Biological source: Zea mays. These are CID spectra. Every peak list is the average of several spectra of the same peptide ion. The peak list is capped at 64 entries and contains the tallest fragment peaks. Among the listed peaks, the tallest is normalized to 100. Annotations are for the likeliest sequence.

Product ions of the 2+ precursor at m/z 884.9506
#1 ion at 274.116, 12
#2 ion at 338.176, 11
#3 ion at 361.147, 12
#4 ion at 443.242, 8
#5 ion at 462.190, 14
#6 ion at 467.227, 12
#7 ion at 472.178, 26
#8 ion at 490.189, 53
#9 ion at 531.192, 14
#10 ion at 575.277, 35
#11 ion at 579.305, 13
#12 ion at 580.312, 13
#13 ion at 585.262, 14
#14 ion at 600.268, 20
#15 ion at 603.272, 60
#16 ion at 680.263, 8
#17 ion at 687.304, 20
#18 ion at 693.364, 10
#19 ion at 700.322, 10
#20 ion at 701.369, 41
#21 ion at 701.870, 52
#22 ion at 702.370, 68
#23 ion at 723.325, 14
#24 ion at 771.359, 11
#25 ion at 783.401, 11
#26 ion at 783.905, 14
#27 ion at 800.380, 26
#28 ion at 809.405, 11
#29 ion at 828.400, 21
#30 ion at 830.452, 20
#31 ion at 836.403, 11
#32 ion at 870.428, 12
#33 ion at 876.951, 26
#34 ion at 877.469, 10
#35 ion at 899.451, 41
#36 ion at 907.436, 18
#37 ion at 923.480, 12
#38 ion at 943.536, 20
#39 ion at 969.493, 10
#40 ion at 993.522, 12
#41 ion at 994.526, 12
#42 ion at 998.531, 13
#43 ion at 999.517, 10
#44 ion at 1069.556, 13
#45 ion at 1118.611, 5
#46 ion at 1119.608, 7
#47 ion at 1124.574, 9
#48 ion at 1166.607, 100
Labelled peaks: 274.116 b(2); 338.176 y(2); 361.147 b(3); 462.190 a(4); 472.178 b(4)-H2O; 490.189 b(4); 575.277 a(5); 585.262 b(5)-H2O; 600.268 y(4); 603.272 b(5); 687.304 y(5); 700.322 b(6); 771.359 b(7); 800.380 y(6); 828.400 y(14)(2+); 870.428 b(8); 899.451 y(7); 969.493 b(9); 1069.556 y(9); 1166.607 y(10)
Peptide candidates:
1) LC(cam)SELPAVVLSFDYR	high
Modifications: carbamidomethylation on C2
Chemical formula: C80H125N19O24S
Calculated mass: 1767.8866 Da
Share of listed intensity explained: 52%
Bond coverage: 12 of 14
Order taken from the database: F12-D13, Y14-R15